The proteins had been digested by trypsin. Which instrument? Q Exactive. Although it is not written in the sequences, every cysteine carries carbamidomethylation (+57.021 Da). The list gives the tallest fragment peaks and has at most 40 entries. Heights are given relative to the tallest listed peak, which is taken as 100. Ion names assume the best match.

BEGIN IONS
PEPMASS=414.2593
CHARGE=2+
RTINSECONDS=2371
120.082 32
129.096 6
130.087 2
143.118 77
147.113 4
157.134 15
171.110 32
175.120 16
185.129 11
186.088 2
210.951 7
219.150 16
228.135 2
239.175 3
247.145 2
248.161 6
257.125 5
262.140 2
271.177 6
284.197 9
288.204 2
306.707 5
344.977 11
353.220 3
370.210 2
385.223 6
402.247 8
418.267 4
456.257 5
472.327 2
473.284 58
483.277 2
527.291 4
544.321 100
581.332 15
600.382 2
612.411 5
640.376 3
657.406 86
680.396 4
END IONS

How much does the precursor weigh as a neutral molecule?
Using (m/z − 1.00728) × 2, the mass is 826.504 Da.

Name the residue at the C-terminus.
It is arginine (R).

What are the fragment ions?
175.120 y1+, 288.204 y2+, 402.247 y3+, 473.284 y4+, 544.321 y5+, 657.406 y6+, 284.197 b3+, 271.177 y2-NH3+, 385.223 y3-NH3+, 456.257 y4-NH3+, 527.291 y5-NH3+, 640.376 y6-NH3+, 143.118 a2+, 157.134 int LA-CO, 185.129 int LA, 186.088 int AN, 228.135 int NL, 257.125 int AAN, 370.210 int LAAN

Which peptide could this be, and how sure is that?
GILAANLR
Confidence: 99%